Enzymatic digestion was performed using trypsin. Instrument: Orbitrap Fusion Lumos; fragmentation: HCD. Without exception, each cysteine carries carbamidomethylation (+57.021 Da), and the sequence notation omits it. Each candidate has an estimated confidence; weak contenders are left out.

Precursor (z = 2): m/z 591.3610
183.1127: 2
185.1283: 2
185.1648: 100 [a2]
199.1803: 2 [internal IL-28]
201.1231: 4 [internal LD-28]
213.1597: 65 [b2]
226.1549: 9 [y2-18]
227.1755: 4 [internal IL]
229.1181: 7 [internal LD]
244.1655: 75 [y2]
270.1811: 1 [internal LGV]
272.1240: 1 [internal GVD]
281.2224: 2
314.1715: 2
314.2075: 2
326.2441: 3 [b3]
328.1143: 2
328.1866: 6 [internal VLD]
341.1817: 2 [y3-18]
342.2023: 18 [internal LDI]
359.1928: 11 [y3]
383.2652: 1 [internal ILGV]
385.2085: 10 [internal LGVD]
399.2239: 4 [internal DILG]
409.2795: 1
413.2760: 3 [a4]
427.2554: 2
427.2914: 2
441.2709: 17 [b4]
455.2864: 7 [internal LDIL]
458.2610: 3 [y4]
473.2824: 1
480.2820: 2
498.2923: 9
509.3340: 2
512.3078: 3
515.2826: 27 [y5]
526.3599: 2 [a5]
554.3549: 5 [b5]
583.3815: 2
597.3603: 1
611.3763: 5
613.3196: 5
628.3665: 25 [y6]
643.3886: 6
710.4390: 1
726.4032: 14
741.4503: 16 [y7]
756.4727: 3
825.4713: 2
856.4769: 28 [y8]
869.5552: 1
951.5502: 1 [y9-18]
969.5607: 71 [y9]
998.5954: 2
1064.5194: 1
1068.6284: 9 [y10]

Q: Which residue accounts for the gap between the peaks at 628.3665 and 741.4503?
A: The spacing comes out at 113.0838. That corresponds to leucine or isoleucine (L/I), residue mass 113.0841.

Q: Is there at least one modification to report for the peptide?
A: No, none to report.

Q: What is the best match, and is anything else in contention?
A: IVLDILGVDPK
Estimated confidence: 0.99
Runners-up: none
Probable second peptide in the scan: AIEILGIIQGR, 2+, precursor 591.86. Ions: 185.1283 -> b2, 314.1715 -> b3, 427.2554 -> b4, 473.2824 -> y4, 597.3603 -> b6, 643.3886 -> y6, 756.4727 -> y7, 869.5552 -> y8, 998.5954 -> y9